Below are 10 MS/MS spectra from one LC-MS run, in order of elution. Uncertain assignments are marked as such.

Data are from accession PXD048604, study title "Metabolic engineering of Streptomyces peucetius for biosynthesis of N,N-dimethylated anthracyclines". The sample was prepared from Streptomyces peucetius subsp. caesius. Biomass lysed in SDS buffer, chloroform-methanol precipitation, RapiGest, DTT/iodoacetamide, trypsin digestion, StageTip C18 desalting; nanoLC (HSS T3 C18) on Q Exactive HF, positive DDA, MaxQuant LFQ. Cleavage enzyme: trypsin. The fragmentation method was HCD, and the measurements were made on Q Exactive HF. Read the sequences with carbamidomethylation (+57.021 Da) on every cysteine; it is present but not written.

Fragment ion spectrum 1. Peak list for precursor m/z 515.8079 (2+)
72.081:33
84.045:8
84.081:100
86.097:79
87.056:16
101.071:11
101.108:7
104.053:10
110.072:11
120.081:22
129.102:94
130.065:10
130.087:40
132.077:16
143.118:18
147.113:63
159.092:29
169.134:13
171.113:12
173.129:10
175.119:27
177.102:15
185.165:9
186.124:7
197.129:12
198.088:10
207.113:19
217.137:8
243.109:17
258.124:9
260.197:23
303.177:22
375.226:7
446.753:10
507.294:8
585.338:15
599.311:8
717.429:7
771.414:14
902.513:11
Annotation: y1 = 147.11, y2 = 260.20, y6 = 717.43, y8 = 902.51, b2 = 186.12, b6 = 585.34, b7 = 771.41, y1-H2O = 129.10, y1-NH3 = 130.09, a1 = 101.11, prec-NH3^2 = 507.29, immonium V = 72.08, immonium Q-NH3 = 84.05, immonium K-NH3 = 84.08, immonium L/I = 86.10, immonium Q = 101.07, immonium W = 159.09
Peptide candidates:
  KGQTVAWIK	99%

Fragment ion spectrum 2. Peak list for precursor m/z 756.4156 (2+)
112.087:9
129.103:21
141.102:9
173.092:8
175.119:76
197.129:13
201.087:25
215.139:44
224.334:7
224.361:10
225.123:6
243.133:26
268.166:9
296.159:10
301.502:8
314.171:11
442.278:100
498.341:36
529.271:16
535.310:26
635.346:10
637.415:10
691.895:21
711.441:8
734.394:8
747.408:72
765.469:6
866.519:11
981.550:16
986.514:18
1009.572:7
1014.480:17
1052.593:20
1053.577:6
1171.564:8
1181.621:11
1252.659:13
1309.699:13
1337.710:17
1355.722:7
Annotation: y1 = 175.12, y4 = 498.34, y7^2 = 442.28, y9^2 = 535.31, y11^2 = 635.35, y12^2 = 691.90, b2 = 243.13, b3 = 314.17, b9 = 1014.48, b12 = 1337.71, y5-NH3 = 637.42, y6-NH3 = 765.47, y7-NH3 = 866.52, y8-NH3 = 981.55, y9-NH3 = 1052.59, y10-NH3 = 1181.62, y11-NH3 = 1252.66, b2-H2O = 225.12, b3-H2O = 296.16, a2 = 215.14, prec-H2O^2 = 747.41, AE-CO internal = 173.09, AE internal = 201.09, immonium R-NH3 = 112.09
Peptide candidates:
  ELAEADTQRPLLR	99%

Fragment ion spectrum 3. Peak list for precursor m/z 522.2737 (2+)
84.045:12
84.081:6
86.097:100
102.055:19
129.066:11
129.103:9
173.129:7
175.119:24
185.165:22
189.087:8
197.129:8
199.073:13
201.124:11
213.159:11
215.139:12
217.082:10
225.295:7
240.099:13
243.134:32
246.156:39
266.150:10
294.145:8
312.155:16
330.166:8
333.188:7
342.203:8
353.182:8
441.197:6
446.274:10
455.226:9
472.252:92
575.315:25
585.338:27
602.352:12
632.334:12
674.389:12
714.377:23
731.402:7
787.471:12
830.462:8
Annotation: y1 = 175.12, y2 = 246.16, y4 = 472.25, y5 = 585.34, y6 = 714.38, b2 = 217.08, b3 = 330.17, y4-NH3 = 455.23, b2-H2O = 199.07, b3-H2O = 312.16, b4-H2O = 441.20, a1 = 102.06, a2 = 189.09, SL-CO internal = 173.13, SL internal = 201.12, LE-CO internal = 215.14, LE internal = 243.13, immonium E-H2O = 84.05, immonium L/I = 86.10
Peptide candidates:
  ESLEIPEAR	99%

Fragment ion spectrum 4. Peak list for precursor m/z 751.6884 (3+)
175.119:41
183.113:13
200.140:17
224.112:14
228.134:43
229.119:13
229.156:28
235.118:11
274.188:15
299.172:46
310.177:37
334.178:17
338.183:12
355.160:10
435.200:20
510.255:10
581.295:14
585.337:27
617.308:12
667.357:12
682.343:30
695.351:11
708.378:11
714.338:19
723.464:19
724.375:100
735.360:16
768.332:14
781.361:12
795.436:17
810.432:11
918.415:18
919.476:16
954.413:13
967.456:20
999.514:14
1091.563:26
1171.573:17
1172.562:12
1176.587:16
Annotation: y2 = 310.18, y4 = 510.26, y5 = 581.30, y6 = 682.34, y7 = 795.44, y9 = 999.51, y11 = 1171.57, b2 = 200.14, b8 = 967.46, b2-NH3 = 183.11, DRY internal = 435.20
Peptide candidates:
  KAFDRYDADGDGFITAAEYK	90%

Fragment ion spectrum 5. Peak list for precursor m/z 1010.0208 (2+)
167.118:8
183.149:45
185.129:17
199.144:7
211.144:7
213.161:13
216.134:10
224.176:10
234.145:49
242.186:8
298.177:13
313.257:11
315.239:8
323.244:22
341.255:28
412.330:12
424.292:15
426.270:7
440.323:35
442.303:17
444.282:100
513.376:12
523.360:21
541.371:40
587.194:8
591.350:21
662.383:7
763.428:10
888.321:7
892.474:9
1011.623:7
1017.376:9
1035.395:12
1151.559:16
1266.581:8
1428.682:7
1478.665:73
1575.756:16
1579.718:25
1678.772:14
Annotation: y2 = 234.15, y4 = 444.28, y5 = 591.35, y6 = 662.38, y7 = 763.43, y8 = 892.47, y11 = 1151.56, y12 = 1266.58, y14 = 1478.67, y15 = 1579.72, y16 = 1678.77, b2 = 242.19, b3 = 341.26, b4 = 440.32, b5 = 541.37, b14 = 1428.68, b15 = 1575.76, y2-H2O = 216.13, y4-H2O = 426.27, b2-H2O = 224.18, b3-H2O = 323.24, b5-H2O = 523.36, a3 = 313.26, a4 = 412.33, a5 = 513.38, PI-CO internal = 183.15, VV internal = 199.14, PI internal = 211.14, IV internal = 213.16, VTP internal = 298.18, PDDGSD internal = 587.19
Peptide candidates:
  KIVVTPDDGSDETAFPISK	50%
  KLVVTPDDGSDETAFPISK	50%

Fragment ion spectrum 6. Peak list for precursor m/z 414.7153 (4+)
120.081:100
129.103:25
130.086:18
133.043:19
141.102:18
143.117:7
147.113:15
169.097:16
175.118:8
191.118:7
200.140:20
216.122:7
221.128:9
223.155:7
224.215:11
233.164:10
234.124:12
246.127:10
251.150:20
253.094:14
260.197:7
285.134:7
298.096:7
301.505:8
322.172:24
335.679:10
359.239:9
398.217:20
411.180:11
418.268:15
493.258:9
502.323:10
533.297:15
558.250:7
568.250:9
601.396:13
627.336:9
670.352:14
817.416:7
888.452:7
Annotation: y1 = 147.11, y4 = 418.27, y5 = 533.30, y6 = 670.35, y6^2 = 335.68, y7 = 817.42, y8 = 888.45, y9^2 = 493.26, b3 = 398.22, b4 = 558.25, y1-H2O = 129.10, y1-NH3 = 130.09, a2 = 233.16, PA-CO internal = 141.10, PA internal = 169.10, LH-CO internal = 223.16, LH internal = 251.15, HD internal = 253.09, FH internal = 285.13, HC internal = 298.10, LHC internal = 411.18, PAFHD internal = 568.25, immonium F = 120.08, immonium C(cam) = 133.04
Peptide candidates:
  FLHCLPAFHDLGTK	99%

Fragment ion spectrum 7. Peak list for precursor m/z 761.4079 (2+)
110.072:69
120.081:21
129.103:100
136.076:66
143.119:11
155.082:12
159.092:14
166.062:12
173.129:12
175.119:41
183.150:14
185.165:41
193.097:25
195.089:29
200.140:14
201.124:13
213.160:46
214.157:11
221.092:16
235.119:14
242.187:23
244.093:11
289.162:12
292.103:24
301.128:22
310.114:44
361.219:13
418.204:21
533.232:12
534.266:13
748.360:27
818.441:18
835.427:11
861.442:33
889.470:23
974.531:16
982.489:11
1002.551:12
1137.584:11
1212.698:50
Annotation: y1 = 175.12, y3 = 361.22, y8 = 818.44, y9 = 889.47, y10 = 1002.55, y12 = 1212.70, b2 = 195.09, b3 = 310.11, b3-H2O = 292.10, immonium H = 110.07
Peptide candidates:
  HGDPLLAASALDSVR	99%

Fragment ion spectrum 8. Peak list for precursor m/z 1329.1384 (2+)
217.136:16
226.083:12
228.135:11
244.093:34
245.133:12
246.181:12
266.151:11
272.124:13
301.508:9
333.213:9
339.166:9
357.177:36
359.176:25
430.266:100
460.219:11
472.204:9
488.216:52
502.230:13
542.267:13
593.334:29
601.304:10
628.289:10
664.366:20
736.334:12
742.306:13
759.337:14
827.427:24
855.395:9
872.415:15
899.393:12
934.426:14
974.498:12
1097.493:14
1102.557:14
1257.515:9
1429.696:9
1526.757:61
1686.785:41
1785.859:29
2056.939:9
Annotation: y2 = 246.18, y3 = 333.21, y4 = 430.27, y5 = 593.33, y6 = 664.37, y7 = 827.43, y8 = 974.50, y10 = 1102.56, y13 = 1429.70, y14 = 1526.76, y15 = 1686.79, y16 = 1785.86, y19 = 2056.94, b2 = 245.13, b3 = 359.18, b4 = 488.22, b5 = 601.30, b8 = 872.42, b8-NH3 = 855.40, a2 = 217.14, NE-H2O internal = 226.08, LN internal = 228.14, NE internal = 244.09, DGV internal = 272.12, LNE-H2O internal = 339.17, LNE internal = 357.18, NEID internal = 472.20, PEGAF internal = 502.23
Peptide candidates:
  MLNEIDGVVCPTPEGAFYAYPSVK	99%

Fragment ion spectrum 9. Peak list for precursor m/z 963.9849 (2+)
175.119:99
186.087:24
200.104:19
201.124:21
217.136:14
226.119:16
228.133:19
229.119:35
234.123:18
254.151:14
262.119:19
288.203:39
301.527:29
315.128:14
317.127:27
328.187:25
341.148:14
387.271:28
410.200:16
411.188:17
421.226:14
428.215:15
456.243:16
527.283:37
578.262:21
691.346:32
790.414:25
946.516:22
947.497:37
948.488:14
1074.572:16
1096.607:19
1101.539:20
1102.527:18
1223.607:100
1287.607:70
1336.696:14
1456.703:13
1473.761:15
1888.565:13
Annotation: y1 = 175.12, y2 = 288.20, y10 = 1287.61, b2 = 229.12, b3 = 328.19, b4 = 456.24, b5 = 527.28, y10-CH4SO = 1223.61, y11-CH4SO = 1336.70, a2 = 201.12
Peptide candidates:
  DLVQAIPYLNSYM[+15.9949]DIR	90%

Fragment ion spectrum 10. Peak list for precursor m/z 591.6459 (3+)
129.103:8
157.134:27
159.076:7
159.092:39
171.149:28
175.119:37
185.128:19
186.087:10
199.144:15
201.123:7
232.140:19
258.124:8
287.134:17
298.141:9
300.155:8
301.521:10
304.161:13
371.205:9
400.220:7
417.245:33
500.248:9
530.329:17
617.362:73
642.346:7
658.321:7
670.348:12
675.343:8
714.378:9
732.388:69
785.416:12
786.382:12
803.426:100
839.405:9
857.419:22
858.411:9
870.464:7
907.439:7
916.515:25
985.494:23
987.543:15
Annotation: y1 = 175.12, y2 = 304.16, y3 = 417.25, y4 = 530.33, y5 = 617.36, y6 = 732.39, y7 = 803.43, y8 = 916.52, y9 = 987.54, b2 = 185.13, b3 = 371.21, b4 = 500.25, b6 = 658.32, b7 = 786.38, b8 = 857.42, y2-NH3 = 287.13, y3-NH3 = 400.22, y6-H2O = 714.38, y7-H2O = 785.42, b8-H2O = 839.41, a2 = 157.13, TG internal = 159.08, GQ internal = 186.09, SL internal = 201.12, AW internal = 258.12, LAD internal = 300.16, immonium W = 159.09
Peptide candidates:
  LAWETGQALADSLLER	99%